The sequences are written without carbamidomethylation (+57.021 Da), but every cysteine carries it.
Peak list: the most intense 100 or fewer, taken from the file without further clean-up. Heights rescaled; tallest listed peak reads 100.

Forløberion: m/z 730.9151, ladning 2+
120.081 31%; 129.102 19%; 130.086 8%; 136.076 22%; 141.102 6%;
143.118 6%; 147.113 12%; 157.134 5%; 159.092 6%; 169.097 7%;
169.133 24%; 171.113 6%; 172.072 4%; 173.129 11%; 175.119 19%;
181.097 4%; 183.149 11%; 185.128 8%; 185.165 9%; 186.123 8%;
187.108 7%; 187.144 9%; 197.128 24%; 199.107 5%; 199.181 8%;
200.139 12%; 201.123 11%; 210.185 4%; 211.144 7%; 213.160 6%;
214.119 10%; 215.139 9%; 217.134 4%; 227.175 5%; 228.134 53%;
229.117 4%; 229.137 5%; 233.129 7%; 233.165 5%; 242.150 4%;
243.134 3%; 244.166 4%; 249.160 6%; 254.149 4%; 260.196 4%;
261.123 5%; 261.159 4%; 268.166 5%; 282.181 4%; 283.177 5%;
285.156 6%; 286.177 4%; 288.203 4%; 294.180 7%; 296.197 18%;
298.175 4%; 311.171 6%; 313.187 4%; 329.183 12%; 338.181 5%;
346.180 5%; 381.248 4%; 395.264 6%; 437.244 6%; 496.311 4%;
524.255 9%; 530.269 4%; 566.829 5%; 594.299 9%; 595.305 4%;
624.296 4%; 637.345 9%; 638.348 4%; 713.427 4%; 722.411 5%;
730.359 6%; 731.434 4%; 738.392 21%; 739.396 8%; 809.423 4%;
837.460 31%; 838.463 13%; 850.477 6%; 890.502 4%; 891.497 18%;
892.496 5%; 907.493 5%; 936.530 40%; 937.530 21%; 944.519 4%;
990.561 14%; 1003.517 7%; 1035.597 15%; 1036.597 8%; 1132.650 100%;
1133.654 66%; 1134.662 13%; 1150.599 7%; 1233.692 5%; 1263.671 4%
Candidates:
#1 (carb)-ALTPVVVTLWYR - 99%
Formula: C70H109N17O17
Error: -2.1 ppm
Matched intensity: 61%
Bonds covered: 10 of 11
Taxon: Homo sapiens
Observed mass: 1459.816 Da
Marked peaks: 175.119 = y(1), 338.181 = y(2), 524.255 = y(3), 637.345 = y(4), 738.392 = y(5), 837.460 = y(6), 936.530 = y(7), 1035.597 = y(8), 1132.650 = y(9), 566.829 = y(9)^2+, 1233.692 = y(10), 228.134 = b(2), 329.183 = b(3), 311.171 = b(3)-H2O, 200.139 = a(2), 169.133 = internal PV-CO, 171.113 = internal TP-CO, 173.129 = internal VT-CO, 181.097 = internal TP-H2O, 187.144 = internal LT-CO, 197.128 = internal PV, 199.107 = internal TP, 201.123 = internal VT, 215.139 = internal LT, 296.197 = internal PVV, 298.175 = internal TPV, 395.264 = internal PVVV, 496.311 = internal PVVVT, 136.076 = imm(Y), 159.092 = imm(W), 229.137 = b(2) isotope, 638.348 = y(4) isotope, 739.396 = y(5) isotope, 838.463 = y(6) isotope, 937.530 = y(7) isotope, 1036.597 = y(8) isotope, 1133.654 = y(9) isotope, 1134.662 = y(9) 2nd isotope

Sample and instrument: Sample: Homo sapiens. Experimental condition: run type: fraction series; strain: HEK293; material: cells; dose: 250 µg peptide; fraction: 05. The experiment used HCD for fragmentation.